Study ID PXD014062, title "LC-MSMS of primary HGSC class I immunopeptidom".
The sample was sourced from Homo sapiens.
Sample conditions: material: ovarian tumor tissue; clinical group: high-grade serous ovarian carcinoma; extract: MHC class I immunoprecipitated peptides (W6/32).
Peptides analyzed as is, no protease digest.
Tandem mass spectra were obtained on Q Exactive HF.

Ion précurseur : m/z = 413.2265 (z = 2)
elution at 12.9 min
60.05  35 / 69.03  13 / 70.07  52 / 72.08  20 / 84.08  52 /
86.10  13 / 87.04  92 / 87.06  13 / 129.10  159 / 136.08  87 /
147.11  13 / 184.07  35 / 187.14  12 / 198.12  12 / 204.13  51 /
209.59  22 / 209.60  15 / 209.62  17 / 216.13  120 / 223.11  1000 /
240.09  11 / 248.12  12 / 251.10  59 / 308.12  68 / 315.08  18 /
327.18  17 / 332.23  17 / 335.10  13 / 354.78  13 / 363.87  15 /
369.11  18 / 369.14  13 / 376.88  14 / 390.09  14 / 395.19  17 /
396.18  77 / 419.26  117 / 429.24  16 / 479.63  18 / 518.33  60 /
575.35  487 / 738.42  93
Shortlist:
1. SYGVSKGK [high]
Mods: none; Chemical formula: C36H60N10O12; Theoretical neutral mass: 824.4392 Da; Precursor mass error: -0.9 ppm; Explained intensity: 81%; Backbone bonds with an ion: 7 of 7; Protein match: Heterogeneous nuclear ribonucleoprotein U (HNRNPU, Q00839); Location: 326-333; Organism: Homo sapiens; Residues whose order the peaks leave open: none
Peak assignments:
mz,ion
147.11,y(1)+ +K
204.13,y(2)+ +G
332.23,y(3)+ +K
419.26,y(4)+ +S
518.33,y(5)+ +V
575.35,y(6)+ +G
738.42,y(7)+ +Y
251.10,b(2)+ +SY
308.12,b(3)+ +G
129.10,y(1)-H2O+
60.05,a(1)+
223.11,a(2)+
198.12,internal SK-H2O
216.13,internal SK
72.08,immonium V
84.08,immonium K-NH3
136.08,immonium Y